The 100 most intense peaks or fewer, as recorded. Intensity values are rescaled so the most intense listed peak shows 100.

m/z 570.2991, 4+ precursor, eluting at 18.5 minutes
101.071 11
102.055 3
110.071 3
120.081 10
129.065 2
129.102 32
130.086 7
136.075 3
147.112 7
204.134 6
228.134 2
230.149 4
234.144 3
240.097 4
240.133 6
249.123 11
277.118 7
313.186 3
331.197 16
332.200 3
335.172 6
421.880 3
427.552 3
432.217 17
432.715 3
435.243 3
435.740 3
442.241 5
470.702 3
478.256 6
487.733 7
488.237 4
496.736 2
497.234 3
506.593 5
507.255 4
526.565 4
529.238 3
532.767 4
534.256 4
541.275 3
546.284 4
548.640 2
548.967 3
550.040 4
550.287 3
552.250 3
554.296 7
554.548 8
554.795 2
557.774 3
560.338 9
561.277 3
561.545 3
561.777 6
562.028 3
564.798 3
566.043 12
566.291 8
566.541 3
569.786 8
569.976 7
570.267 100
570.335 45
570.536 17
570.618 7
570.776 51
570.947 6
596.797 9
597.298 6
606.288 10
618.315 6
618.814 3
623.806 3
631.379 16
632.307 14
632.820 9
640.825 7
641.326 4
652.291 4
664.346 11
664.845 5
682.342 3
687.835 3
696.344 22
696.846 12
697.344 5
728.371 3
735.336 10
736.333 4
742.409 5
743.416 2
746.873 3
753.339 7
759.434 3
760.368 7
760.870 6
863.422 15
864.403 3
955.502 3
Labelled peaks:
101.071 → a1
102.055 → imm(E)
129.102 → y1-H2O
130.086 → y1-NH3
136.075 → imm(Y)
147.112 → y1
230.149 → y4(2+)
234.144 → y2
313.186 → y3-H2O
331.197 → y3
332.200 → y3+i
421.880 → b10(3+)
435.243 → y8-H2O(2+)
435.740 → y8-NH3(2+)
507.255 → b12(3+)
532.767 → b8(2+)
554.296 → prec-CH4SO(4+)
554.548 → prec-CH4SO(4+)+i
554.795 → prec-CH4SO(4+)+2i
560.338 → y5
566.043 → prec-NH3(4+)
566.291 → prec-NH3(4+)+i
566.541 → prec-NH3(4+)+2i
596.797 → b9(2+)
597.298 → b9(2+)+i
623.806 → b10-NH3(2+)
631.379 → y6
682.342 → b17(3+)
687.835 → b11-NH3(2+)
696.344 → b11(2+)
696.846 → b11(2+)+i
697.344 → b11(2+)+2i
759.434 → y7
760.368 → b12(2+)
760.870 → b12(2+)+i
Hits:
#1 QRAEYM(+15.99)RIQAQQQATKPSK, probability 99%
Formula: C95H160N32O31S | Monoisotopic mass: 2277.1648 Da | Mass error: +1.1 ppm | Intensity explained: 32% | Protein: SRC kinase signaling inhibitor 1 (SRCIN1, Q9C0H9) | Protein's organism: Homo sapiens
Apparently also in the isolation window: FEKEAAEMGK, charge 2, m/z 570.27; its peaks: y2 204.134, b2 277.118, y3 335.172, b4 534.256, y6 606.288, y7 735.336, y8 863.422

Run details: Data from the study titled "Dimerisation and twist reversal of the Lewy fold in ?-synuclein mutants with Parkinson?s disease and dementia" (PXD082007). Sample from Homo sapiens. The sample: material: brain; extract: sarkosyl-insoluble fraction; clinical group: Parkinson's disease; method: label-free LC-MS/MS, Q Exactive Plus. Cleaved with trypsin. Fragment ions were generated by HCD.